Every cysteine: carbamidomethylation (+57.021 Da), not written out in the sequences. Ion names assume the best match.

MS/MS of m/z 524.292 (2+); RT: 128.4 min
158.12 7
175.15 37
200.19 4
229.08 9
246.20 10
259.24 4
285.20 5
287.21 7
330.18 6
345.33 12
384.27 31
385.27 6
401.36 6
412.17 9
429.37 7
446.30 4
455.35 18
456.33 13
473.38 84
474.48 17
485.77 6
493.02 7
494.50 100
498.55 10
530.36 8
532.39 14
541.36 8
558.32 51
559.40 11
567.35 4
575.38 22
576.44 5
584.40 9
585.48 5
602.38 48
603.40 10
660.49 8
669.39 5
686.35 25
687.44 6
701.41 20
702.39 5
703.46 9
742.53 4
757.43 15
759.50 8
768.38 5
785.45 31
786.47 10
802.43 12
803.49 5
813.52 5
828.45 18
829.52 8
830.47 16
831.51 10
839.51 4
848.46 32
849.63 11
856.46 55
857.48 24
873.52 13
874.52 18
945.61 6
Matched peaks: 175.15 is y1 +R, 246.20 is y2 +A, 345.33 is y3 +V, 473.38 is y4 +Q, 602.38 is y5 +E, 701.41 is y6 +V, 848.46 is y7 +F, 200.19 is b1 +[Carbamyl]-R, 446.30 is b3 +FV, 575.38 is b4 +E, 703.46 is b5 +Q, 802.43 is b6 +V, 873.52 is b7 +A, 158.12 is y1-NH3, 455.35 is y4-H2O, 584.40 is y5-H2O, 830.47 is y7-H2O, 330.18 is b2-NH3, 429.37 is b3-NH3, 558.32 is b4-NH3, 686.35 is b5-NH3, 785.45 is b6-NH3, 856.46 is b7-NH3, 474.48 is y4 13C, 559.40 is b4-NH3 13C, 576.44 is b4 13C, 603.40 is y5 13C, 687.44 is b5-NH3 13C, 702.39 is y6 13C, 786.47 is b6-NH3 13C, 803.49 is b6 13C, 849.63 is y7 13C, 857.48 is b7-NH3 13C
Proposed sequence: [Carbamyl]-RFVEQVAR (90%)
Molecular formula: C45H74N16O13; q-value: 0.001; Organism: Homo sapiens; Order taken from the database: none

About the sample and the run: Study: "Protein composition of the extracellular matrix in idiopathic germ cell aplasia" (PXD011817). The sample comes from Homo sapiens. Sample conditions: material: testis decellularized extracellular matrix; clinical group: idiopathic non-obstructive azoospermia; extract: urea/thiourea/CHAPS/Zwittergent solubilized ECM proteins, tryptic FASP digest. The sample was digested using trypsin. The measurements were made on LTQ Orbitrap. Fragments were measured at unit resolution, so match them within 0.5 m/z.